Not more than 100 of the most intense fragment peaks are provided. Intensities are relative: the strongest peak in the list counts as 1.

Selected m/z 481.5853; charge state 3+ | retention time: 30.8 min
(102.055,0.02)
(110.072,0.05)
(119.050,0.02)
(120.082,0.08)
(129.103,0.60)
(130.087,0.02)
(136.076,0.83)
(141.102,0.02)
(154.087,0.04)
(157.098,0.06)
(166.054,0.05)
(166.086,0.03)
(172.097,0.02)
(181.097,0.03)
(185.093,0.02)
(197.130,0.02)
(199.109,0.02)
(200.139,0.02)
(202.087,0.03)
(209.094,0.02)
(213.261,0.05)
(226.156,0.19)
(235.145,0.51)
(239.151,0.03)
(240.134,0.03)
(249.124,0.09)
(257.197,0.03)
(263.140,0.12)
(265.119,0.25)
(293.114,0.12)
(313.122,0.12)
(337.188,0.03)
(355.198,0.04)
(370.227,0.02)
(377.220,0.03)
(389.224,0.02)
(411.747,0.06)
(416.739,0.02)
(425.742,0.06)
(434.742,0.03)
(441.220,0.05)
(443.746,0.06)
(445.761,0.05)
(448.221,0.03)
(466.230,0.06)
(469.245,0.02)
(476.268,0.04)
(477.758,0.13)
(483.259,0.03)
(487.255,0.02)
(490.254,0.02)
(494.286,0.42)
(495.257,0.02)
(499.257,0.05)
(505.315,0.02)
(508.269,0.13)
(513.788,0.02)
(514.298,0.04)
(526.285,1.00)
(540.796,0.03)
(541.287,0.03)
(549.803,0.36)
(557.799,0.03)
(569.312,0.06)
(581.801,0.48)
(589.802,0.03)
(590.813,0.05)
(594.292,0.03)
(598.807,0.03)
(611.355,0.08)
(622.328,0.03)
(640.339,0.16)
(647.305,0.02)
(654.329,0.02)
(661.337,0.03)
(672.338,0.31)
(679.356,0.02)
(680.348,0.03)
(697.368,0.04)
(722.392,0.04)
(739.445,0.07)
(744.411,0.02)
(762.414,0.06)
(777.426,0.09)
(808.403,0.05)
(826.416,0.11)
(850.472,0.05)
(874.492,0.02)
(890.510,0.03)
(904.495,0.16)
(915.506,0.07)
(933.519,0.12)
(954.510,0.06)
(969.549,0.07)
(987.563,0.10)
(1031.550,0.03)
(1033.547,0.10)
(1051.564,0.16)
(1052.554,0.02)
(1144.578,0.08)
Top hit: VYEPKEQKKM(ox)F
Match confidence: 99%
Alternatives: nothing close
Modifications: oxidation on M10
Formula: C66H103N15O19S
Theoretical neutral mass: 1441.7275 Da
Precursor error: +4.5 ppm
Intensity explained: 65%
Backbone bonds with an ion: 10 of 10
Source protein: Gamma-interferon-inducible protein 16 (IFI16, Q16666)
Position in protein: 590-600
Protein's organism: Homo sapiens
Peaks accounted for: Imm-E 102.055, Imm-F 120.082, Imm-Y 136.076, y1 166.086, int PK 226.156, a2 235.145, y2-CH4SO 249.124, int KK 257.197, b2 263.140, int YE-CO 265.119, int YE 293.114, y2 313.122, int EPK-H2O 337.188, int EPK 355.198, y3-CH4SO 377.220, y3 441.220, y7-CH4SO^2 445.761, y7-NH3^2 469.245, y7^2 477.758, int PKEQ 483.259, y8-CH4SO^2 494.286, y4-CH4SO 505.315, int KEQK 514.298, y8^2 526.285, y4 569.312, y9-H2O^2 581.801, int PKEQK 611.355, y10-CH4SO^2 640.339, y10^2 672.338, y5-NH3 680.348, y5 697.368, int PKEQKK 739.445, y6-CH4SO 762.414, y6-H2O 808.403, y6 826.416, y7-CH4SO 890.510, y7 954.510, y8-CH4SO 987.563, y8-H2O 1033.547, y8 1051.564

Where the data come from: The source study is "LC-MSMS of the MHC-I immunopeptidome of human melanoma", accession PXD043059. Species of origin: Homo sapiens. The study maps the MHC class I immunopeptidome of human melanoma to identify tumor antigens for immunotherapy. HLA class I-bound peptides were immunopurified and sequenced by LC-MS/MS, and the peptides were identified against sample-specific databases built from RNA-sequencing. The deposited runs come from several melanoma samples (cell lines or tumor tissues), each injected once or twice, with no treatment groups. The sample: extract: MHC class I immunoprecipitated peptides. There was no protease digestion in this experiment. Data acquired on orbitrap.